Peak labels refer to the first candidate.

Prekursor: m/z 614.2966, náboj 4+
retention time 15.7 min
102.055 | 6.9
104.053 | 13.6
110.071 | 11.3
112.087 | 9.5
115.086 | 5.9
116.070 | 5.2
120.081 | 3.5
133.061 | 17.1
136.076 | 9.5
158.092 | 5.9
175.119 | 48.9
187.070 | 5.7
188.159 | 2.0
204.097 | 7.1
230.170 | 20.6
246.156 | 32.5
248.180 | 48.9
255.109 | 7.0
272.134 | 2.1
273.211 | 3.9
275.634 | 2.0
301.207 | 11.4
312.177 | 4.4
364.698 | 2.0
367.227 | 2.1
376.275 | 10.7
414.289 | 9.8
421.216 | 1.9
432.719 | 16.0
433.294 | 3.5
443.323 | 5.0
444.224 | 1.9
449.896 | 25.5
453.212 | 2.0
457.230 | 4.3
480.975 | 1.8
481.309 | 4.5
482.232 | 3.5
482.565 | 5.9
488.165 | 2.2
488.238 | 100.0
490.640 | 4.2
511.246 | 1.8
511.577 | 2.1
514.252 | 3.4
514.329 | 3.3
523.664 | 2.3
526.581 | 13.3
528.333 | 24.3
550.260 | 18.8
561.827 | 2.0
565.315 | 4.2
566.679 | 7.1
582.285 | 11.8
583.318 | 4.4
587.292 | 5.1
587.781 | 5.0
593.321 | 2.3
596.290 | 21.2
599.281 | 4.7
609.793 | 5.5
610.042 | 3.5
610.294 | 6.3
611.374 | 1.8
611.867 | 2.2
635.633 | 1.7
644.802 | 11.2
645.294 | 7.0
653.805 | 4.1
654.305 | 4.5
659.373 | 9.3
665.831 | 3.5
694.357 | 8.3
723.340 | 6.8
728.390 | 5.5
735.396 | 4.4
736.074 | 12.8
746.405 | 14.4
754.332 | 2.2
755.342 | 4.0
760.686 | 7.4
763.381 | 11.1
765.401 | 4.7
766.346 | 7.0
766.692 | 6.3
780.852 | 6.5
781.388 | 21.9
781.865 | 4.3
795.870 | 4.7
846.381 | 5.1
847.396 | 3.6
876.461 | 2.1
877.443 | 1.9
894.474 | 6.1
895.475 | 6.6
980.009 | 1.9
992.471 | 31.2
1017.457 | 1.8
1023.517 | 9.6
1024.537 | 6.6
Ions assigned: 175.119 y1+ +R, 453.212 y3+ +YD, 550.260 y4+ +P, 275.634 y4++, 432.719 y7++ +ASR, 596.290 y10++ +PTE, 449.896 y11+++ +R, 488.238 y12+++ +D, 526.581 y13+++ +N(deam), 301.207 b1+ +(tmt)-A, 414.289 b2+ +L, 528.333 b3+ +N, 659.373 b4+ +M, 746.405 b5+ +S, 877.443 b6+ +M, 992.471 b7+ +N(deam), 795.870 b12++, 760.686 b18+++, 158.092 y1-NH3+, 272.134 y2-H2O+, 847.396 y7-NH3+, 587.781 y10-NH3++, 665.831 y11-NH3++, 723.340 y12-NH3++, 780.852 y13-NH3++, 846.381 y14-NH3++, 728.390 b5-H2O+, 273.211 a1+, 609.793 parent-H2O++++, 610.042 parent-NH3++++, 102.055 Imm-E, 104.053 Imm-M, 112.087 Imm-R-NH3, 136.076 Imm-Y, 230.170 tag ion, 610.294 parent-NH3++++ iso1
First choice: (tmt)-ALNMSMN(deam)DRPTEASRPYDR
Confidence: high
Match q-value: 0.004
Protein: 3-oxoacyl-[acyl-carrier-protein] synthase 2 (fabF, A0A3T1CHV4)
Residues: 213-231
Protein's organism: Qipengyuania flava

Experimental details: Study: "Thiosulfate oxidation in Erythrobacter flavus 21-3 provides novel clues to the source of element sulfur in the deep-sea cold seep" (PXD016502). The sample material stems from Qipengyuania flava. Cleavage enzyme: trypsin. The instrument in this experiment was Q Exactive Plus; ions were fragmented by HCD.